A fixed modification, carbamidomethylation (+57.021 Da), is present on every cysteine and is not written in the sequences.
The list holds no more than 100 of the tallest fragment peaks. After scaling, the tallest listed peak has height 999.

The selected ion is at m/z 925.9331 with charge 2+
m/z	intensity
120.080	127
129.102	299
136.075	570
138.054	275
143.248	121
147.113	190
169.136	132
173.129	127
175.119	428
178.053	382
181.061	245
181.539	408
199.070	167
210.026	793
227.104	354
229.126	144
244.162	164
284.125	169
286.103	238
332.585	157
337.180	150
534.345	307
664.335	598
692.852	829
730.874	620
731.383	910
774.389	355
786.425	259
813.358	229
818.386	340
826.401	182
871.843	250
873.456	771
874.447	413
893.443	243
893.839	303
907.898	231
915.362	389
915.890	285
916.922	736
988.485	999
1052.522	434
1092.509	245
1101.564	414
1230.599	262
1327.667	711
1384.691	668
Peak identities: y1 175.119 | y4 534.345 | y6 786.425 | y7 873.456 | y8 988.485 | y9 1101.564 | y10 1230.599 | y11 1327.667 | y11 2+ 664.335 | y12 1384.691 | y12 2+ 692.852 | y13 2+ 774.389 | b2-H2O 199.070 | b3-H2O 286.103 | p-H2O 2+ 916.922 | internal-PE 227.104 | internal-GPE 284.125 | immonium F 120.080 | immonium Y 136.075
Top candidate: ESSYGPEIDSHDFVLR
Match probability: 99%
Modified residues: none
Chemical formula: C81H119N21O29
Monoisotopic mass: 1849.8483 Da
Intensity explained: 51%
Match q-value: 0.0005
Protein: CMP-N-acetylneuraminate-beta-galactosamide-alpha-2,3-sialyltransferase 1 (ST3GAL1, Q11201)
Organism: Homo sapiens
Measured neutral mass: 1849.852 Da

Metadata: Organism: Homo sapiens. The protease used was trypsin. For these measurements the instrument was Orbitrap Eclipse and fragmentation was done by HCD.